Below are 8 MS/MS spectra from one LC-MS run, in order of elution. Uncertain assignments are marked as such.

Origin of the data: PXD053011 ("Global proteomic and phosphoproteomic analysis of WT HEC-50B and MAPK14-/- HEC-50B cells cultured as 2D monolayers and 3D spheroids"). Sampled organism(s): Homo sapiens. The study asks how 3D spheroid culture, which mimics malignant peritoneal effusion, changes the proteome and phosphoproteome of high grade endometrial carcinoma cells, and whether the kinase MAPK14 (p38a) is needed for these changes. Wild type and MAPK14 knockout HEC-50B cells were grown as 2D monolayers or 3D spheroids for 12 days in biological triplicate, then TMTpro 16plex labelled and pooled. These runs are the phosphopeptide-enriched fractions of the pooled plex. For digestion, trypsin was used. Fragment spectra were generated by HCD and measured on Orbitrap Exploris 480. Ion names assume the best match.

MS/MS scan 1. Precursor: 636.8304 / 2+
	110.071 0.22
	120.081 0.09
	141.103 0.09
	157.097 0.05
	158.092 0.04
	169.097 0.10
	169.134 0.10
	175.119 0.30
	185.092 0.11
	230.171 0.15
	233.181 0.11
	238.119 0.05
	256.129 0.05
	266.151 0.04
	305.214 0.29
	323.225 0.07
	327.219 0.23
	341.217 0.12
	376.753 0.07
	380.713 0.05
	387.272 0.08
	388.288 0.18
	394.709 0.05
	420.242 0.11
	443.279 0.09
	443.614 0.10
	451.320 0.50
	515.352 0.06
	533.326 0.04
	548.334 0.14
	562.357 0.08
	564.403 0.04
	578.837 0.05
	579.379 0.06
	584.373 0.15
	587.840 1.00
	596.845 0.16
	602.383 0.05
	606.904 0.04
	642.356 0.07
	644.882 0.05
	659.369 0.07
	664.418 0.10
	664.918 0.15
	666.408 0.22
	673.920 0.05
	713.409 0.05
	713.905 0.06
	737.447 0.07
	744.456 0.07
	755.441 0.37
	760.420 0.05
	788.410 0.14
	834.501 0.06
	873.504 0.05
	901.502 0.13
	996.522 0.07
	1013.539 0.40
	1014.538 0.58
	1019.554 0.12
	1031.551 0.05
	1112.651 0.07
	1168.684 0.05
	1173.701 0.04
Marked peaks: {"158.092": "y(1)-NH3", "175.119": "y(1)", "305.214": "tag ion", "387.272": "y(3)", "420.242": "b(1)", "533.326": "b(2)", "562.357": "a(3)", "587.840": "precursor-H3PO4 2+", "642.356": "y(6)-H3PO4", "659.369": "b(4)-H3PO4", "755.441": "y(7)-H3PO4", "788.410": "b(5)-H3PO4", "901.502": "b(6)-H3PO4"}
Leading candidate: [+304.2071]-DLGS[+79.9663]ELVR
How sure: secure
Theoretical neutral mass: 1271.6447 Da | Backbone bonds with an ion: 4 of 7 | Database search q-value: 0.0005 | Precursor neutral mass: 1271.646 Da

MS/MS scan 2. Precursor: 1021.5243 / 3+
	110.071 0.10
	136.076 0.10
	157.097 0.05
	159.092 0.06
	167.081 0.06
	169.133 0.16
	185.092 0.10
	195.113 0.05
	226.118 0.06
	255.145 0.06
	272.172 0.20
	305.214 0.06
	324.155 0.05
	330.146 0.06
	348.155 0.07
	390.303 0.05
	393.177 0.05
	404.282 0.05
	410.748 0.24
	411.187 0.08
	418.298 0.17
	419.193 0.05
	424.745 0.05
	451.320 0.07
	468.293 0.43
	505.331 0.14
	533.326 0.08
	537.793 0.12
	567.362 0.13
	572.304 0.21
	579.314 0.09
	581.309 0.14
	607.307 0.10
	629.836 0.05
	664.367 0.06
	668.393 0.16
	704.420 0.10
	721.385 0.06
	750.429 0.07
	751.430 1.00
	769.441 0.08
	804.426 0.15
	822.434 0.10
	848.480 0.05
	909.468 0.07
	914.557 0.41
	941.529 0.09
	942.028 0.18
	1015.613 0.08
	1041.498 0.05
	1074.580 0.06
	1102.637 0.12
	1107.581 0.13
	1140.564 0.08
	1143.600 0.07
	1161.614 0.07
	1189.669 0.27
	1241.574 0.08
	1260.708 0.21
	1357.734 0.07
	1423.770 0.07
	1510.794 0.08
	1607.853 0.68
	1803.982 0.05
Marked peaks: {"110.071": "Imm-H", "136.076": "Imm-Y", "157.097": "int SP-CO", "167.081": "int SP-H2O", "185.092": "int SP", "195.113": "int PP", "255.145": "y(2)-NH3", "272.172": "y(2)", "305.214": "tag ion", "324.155": "int PPE", "330.146": "int PSY-H2O", "348.155": "int PSY", "390.303": "a(1)", "411.187": "int PPES", "418.298": "b(1)", "419.193": "int PSYA", "468.293": "y(4)", "505.331": "b(2)", "567.362": "y(5)", "607.307": "int PPESPV", "668.393": "b(3)", "704.420": "y(6)", "751.430": "b(4)-H3PO4", "804.426": "y(15) 2+", "848.480": "b(5)-H3PO4", "914.557": "y(8)", "1015.613": "y(9)", "1074.580": "b(7)-H3PO4", "1102.637": "y(10)", "1107.581": "y(21) 2+", "1161.614": "b(8)-H3PO4", "1189.669": "y(11)", "1241.574": "b(8)-H2O", "1260.708": "y(12)", "1357.734": "b(10)-H3PO4", "1423.770": "y(13)", "1510.794": "y(14)", "1607.853": "y(15)", "1803.982": "y(17)"}
Leading candidate: [+304.2071]-ISYT[+79.9663]PPESPVPSYASSTPLHVPVPR
How sure: secure
Theoretical neutral mass: 3061.5486 Da | Backbone bonds with an ion: 17 of 24 | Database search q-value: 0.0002 | Precursor neutral mass: 3061.551 Da

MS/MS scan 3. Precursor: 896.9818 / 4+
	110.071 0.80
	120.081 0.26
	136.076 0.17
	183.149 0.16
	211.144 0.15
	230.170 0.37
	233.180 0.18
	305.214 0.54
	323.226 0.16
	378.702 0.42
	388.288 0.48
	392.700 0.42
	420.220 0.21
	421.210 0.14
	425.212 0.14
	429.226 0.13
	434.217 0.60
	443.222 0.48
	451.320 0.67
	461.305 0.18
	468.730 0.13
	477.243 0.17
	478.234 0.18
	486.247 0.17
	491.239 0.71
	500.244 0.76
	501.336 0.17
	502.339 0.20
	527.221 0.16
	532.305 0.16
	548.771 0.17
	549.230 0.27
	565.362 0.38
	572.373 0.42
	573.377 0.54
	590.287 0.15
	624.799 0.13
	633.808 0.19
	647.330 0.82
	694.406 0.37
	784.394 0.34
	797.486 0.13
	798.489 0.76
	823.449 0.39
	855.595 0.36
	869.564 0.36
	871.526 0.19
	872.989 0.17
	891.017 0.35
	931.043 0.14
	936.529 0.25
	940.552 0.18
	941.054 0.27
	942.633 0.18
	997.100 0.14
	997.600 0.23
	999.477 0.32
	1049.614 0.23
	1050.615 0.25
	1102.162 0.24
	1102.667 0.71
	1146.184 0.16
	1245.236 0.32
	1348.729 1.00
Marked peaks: {"110.071": "Imm-H", "183.149": "int PL-CO", "211.144": "int PL", "305.214": "tag ion", "392.700": "b(5)-H3PO4 2+", "443.222": "b(6)-H3PO4 2+", "451.320": "y(1)", "500.244": "b(7)-H3PO4 2+", "532.305": "b(3)-H3PO4", "548.771": "b(8)-H3PO4 2+", "549.230": "b(7) 2+", "565.362": "y(2)", "647.330": "b(4)-H3PO4", "694.406": "y(3)", "784.394": "b(5)-H3PO4", "823.449": "y(4)", "855.595": "int PLLVK[+304.2071]", "891.017": "y(10) 2+", "936.529": "y(5)", "940.552": "y(11) 2+", "941.054": "y(11) 2+ iso1", "997.100": "y(12) 2+", "997.600": "y(12) 2+ iso1", "999.477": "b(7)-H3PO4", "1049.614": "y(6)", "1050.615": "y(6) iso1", "1102.162": "y(14) 2+", "1348.729": "y(9)"}
Leading candidate: [+304.2071]-TGS[+79.9663]DHTNPTSPLLVK[+304.2071]PSDLLEENK[+304.2071]
How sure: uncertain
Next best: [+304.2071]-T[+79.9663]GSDHTNPTSPLLVK[+304.2071]PSDLLEENK[+304.2071] (uncertain)
Precursor neutral mass: 3583.898 Da

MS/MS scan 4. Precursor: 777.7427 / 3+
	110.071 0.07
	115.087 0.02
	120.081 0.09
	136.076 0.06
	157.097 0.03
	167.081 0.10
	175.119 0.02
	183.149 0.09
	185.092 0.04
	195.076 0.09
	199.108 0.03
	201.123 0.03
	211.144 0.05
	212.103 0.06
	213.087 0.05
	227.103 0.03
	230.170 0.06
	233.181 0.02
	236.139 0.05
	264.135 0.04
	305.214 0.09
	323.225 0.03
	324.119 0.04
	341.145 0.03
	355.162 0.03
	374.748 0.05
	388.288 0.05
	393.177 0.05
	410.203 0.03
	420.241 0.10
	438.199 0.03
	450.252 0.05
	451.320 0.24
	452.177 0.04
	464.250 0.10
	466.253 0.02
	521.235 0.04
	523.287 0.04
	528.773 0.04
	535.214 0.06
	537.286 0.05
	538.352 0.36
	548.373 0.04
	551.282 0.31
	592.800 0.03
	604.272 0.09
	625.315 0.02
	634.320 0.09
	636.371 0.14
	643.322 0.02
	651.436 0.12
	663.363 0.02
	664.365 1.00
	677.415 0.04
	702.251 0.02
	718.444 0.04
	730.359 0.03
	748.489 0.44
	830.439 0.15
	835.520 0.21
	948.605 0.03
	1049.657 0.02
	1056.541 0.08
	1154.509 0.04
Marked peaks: {"157.097": "int SP-CO", "167.081": "int SP-H2O", "183.149": "int LP-CO", "185.092": "int SP", "199.108": "int PE-CO", "201.123": "int LS", "211.144": "int LP", "227.103": "int PE", "305.214": "tag ion", "355.162": "int PEQ", "374.748": "y(4) 2+", "420.241": "b(1)", "451.320": "y(1)", "523.287": "a(2)", "538.352": "y(2)", "551.282": "b(2)", "636.371": "a(3)", "651.436": "y(3)", "664.365": "b(3)", "748.489": "y(4)", "830.439": "b(5)-H3PO4", "835.520": "y(5)", "948.605": "y(6)", "1049.657": "y(7)", "1056.541": "b(7)-H3PO4", "1154.509": "b(7)"}
Leading candidate: [+304.2071]-DMLPS[+79.9663]PEQTLSPLSK[+304.2071]
How sure: secure
Theoretical neutral mass: 2330.2090 Da | Backbone bonds with an ion: 11 of 14 | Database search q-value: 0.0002 | Precursor neutral mass: 2330.206 Da

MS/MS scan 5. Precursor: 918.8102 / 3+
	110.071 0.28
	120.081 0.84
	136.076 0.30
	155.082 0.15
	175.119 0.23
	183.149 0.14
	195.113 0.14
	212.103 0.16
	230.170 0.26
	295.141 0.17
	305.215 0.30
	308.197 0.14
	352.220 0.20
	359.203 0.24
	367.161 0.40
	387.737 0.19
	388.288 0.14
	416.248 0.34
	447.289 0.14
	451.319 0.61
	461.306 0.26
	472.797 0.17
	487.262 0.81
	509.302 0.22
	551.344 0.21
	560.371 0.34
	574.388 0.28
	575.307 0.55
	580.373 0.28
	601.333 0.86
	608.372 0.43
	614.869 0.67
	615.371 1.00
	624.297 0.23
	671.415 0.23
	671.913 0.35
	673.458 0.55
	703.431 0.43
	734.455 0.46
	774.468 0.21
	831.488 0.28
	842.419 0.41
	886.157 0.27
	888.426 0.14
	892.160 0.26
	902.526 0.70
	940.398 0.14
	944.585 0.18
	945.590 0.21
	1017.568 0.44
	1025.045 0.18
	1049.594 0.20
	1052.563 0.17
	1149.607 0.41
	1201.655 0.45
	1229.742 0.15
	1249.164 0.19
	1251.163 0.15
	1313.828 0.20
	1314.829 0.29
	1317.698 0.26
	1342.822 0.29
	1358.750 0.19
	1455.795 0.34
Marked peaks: {"120.081": "Imm-F", "305.215": "tag ion", "451.319": "y(1)", "509.302": "b(2)", "580.373": "a(3)", "601.333": "b(9)-H3PO4 2+", "608.372": "b(3)", "734.455": "y(3)", "886.157": "precursor-H3PO4 3+", "1017.568": "y(6)", "1025.045": "y(16)-H3PO4 2+", "1201.655": "b(9)-H3PO4", "1358.750": "y(9)", "1455.795": "y(10)"}
Leading candidate: [+304.2071]-FGVPAEGRT[+79.9663]PPPFPGEPWK[+304.2071]
How sure: probable
Theoretical neutral mass: 2753.4228 Da | Backbone bonds with an ion: 7 of 18 | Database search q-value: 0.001 | Precursor neutral mass: 2753.409 Da

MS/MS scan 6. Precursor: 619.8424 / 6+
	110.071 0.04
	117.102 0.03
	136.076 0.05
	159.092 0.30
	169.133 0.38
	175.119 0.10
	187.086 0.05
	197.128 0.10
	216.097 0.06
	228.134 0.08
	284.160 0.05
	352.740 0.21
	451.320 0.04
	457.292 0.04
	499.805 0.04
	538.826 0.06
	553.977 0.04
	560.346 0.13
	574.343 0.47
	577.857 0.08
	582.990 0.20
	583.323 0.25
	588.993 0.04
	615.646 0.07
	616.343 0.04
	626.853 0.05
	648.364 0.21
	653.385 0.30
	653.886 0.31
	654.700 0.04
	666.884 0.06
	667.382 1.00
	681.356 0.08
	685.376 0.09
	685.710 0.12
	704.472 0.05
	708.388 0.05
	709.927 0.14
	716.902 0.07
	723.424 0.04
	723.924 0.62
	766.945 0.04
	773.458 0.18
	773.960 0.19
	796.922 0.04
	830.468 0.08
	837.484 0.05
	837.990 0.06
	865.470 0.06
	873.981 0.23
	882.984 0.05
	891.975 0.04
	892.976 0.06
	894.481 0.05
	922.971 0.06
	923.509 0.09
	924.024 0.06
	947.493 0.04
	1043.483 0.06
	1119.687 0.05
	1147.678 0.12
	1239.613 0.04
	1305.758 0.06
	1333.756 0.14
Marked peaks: {"136.076": "Imm-Y", "159.092": "Imm-W", "169.133": "int PV-CO", "175.119": "y(1)", "197.128": "int PV", "216.097": "int SGA", "228.134": "int VQ", "284.160": "int PVS", "352.740": "y(3) 2+", "457.292": "b(5) 2+", "499.805": "y(7)-H3PO4 2+", "538.826": "b(6) 2+", "574.343": "b(7) 2+", "577.857": "y(8)-H3PO4 2+", "615.646": "y(14) 3+", "667.382": "b(8) 2+", "704.472": "y(3)", "716.902": "y(10)-H3PO4 2+", "723.924": "b(9) 2+", "773.458": "b(10) 2+", "773.960": "b(10) 2+ iso1", "830.468": "y(13)-H3PO4 2+", "837.484": "b(11) 2+", "837.990": "b(11) 2+ iso1", "873.981": "y(14)-H3PO4 2+", "922.971": "y(14) 2+", "923.509": "y(15)-H3PO4 2+", "1119.687": "a(7)", "1147.678": "b(7)", "1305.758": "a(8)", "1333.756": "b(8)"}
Leading candidate: [+304.2071]-LIRPEYAWIVQPVSGAVYDRPGAS[+79.9663]PK[+304.2071]R
How sure: secure
Theoretical neutral mass: 3713.0104 Da | Backbone bonds with an ion: 10 of 26 | Precursor neutral mass: 3713.011 Da

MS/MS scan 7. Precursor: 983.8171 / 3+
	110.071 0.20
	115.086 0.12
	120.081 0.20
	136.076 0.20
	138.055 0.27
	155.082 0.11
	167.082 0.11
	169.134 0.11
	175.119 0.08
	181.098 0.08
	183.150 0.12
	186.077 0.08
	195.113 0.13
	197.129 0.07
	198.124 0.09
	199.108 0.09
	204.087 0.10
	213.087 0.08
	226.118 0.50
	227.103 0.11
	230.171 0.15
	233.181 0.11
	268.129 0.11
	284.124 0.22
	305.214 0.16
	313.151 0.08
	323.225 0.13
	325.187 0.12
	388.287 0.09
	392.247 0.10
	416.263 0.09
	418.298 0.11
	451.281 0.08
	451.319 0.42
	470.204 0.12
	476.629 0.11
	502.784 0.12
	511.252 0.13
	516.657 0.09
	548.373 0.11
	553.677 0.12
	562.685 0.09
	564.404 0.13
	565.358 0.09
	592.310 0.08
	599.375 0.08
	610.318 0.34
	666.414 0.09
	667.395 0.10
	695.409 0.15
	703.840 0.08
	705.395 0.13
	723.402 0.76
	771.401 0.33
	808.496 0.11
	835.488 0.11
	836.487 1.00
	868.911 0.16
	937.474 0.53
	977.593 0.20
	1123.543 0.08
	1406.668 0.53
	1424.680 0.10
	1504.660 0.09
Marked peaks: {"175.119": "y(1)", "284.124": "int PGE", "305.214": "tag ion", "313.151": "int SPQ", "325.187": "int PQV", "392.247": "b(1)", "416.263": "y(4)", "470.204": "int PGEW", "511.252": "int PTSPQ", "592.310": "b(3)-H2O", "610.318": "b(3)", "695.409": "a(4)", "703.840": "y(13)-H3PO4 2+", "705.395": "b(4)-H2O", "723.402": "b(4)", "771.401": "y(7)", "808.496": "a(5)", "836.487": "b(5)", "937.474": "y(9)-H3PO4", "1123.543": "y(10)-H3PO4", "1406.668": "y(13)-H3PO4", "1504.660": "y(13)"}
Leading candidate: [+304.2071]-SMSLIPTSPQVPGEWPS[+79.9663]PEELGAR
How sure: probable
Theoretical neutral mass: 2948.4316 Da | Backbone bonds with an ion: 8 of 23 | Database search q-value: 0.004 | Precursor neutral mass: 2948.429 Da

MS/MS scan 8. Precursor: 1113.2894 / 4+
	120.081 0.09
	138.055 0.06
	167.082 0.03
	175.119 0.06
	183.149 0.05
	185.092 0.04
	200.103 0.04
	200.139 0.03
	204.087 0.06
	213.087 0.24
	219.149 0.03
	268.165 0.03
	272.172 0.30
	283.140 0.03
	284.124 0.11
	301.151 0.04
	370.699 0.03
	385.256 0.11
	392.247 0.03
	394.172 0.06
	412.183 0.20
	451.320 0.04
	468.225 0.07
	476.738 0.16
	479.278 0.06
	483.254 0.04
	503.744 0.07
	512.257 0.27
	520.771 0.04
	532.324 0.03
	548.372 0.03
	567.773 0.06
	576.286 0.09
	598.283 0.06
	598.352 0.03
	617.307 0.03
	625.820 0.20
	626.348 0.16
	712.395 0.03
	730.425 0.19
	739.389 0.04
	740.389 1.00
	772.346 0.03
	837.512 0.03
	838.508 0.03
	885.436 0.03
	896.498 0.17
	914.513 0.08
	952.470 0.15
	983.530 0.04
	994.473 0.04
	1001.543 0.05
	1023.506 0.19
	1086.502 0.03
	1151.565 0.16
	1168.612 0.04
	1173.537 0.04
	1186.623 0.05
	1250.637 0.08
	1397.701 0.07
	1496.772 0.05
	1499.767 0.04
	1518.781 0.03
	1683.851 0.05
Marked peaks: {"120.081": "Imm-F", "167.082": "int SP-H2O", "175.119": "y(1)", "185.092": "int SP", "200.103": "int AQ", "213.087": "int PD", "268.165": "int PIG", "272.172": "y(2)", "284.124": "int PDA", "385.256": "y(3)", "392.247": "b(1)", "412.183": "int PDAQ", "479.278": "b(2)", "483.254": "int PIGSQ", "532.324": "y(4)", "598.283": "int PIGSQD", "598.352": "a(3)", "626.348": "b(3)", "712.395": "a(4)", "730.425": "y(6)", "740.389": "b(4)", "896.498": "y(8)-H2O", "914.513": "y(8)", "952.470": "b(6)", "983.530": "y(9)-H2O", "1001.543": "y(9)", "1023.506": "b(7)", "1151.565": "b(8)", "1168.612": "y(11)-H2O", "1186.623": "y(11)", "1250.637": "b(9)", "1397.701": "b(10)", "1496.772": "b(11)", "1499.767": "y(14)-H2O", "1683.851": "y(16)-H3PO4"}
Leading candidate: [+304.2071]-SSFNPDAQVFVPIGSQDSSLSNSPS[+79.9663]PSFGQSPSPTFIPR
How sure: outside chance
Next best: [+304.2071]-SSFNPDAQVFVPIGSQDSSLSNSPSPSFGQSPS[+79.9663]PTFIPR (outside chance); [+304.2071]-SSFNPDAQVFVPIGSQDSSLSNSPSPS[+79.9663]FGQSPSPTFIPR (outside chance); [+304.2071]-SSFNPDAQVFVPIGSQDSSLSNSPSPSFGQS[+79.9663]PSPTFIPR (outside chance)
Precursor neutral mass: 4449.128 Da